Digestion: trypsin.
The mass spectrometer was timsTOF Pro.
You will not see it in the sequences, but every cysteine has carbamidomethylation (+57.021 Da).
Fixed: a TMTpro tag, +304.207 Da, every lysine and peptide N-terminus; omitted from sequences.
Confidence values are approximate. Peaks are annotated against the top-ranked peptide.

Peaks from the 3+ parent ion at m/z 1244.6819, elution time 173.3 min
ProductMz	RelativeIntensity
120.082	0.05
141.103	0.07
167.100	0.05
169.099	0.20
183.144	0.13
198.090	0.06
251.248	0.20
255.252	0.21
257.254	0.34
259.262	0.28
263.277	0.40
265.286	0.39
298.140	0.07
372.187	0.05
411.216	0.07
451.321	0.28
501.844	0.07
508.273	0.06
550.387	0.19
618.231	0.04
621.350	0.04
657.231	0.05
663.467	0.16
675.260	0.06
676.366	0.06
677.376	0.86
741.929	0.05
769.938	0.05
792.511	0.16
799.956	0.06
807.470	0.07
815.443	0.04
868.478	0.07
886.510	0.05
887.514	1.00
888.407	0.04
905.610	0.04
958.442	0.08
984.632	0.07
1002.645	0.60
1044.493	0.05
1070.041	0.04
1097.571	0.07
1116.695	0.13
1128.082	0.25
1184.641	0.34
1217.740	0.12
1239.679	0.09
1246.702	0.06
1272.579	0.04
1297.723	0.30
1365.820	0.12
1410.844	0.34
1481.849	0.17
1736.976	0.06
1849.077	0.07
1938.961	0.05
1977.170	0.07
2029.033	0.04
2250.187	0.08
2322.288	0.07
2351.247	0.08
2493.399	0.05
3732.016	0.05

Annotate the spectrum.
{"120.08": "immonium F", "298.14": "internal PAE", "372.19": "internal GSQV", "451.32": "y1", "508.27": "internal PLPAE", "550.39": "y2", "663.47": "y3", "677.38": "b4", "792.51": "y4", "887.51": "b6", "905.61": "y5", "984.63": "y6-H2O", "1002.65": "y6", "1116.70": "y7", "1184.64": "b9", "1217.74": "y8", "1297.72": "b10", "1410.84": "b11", "1481.85": "b12", "1849.08": "y14", "1977.17": "y16", "2322.29": "y20", "2351.25": "b22-NH3"}

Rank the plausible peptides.
DGSIPLPAEILAGGCAGGSQVIFTNPLEIVK (very high)

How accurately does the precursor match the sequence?
Expected m/z 1244.6894; deviation -6.1 ppm.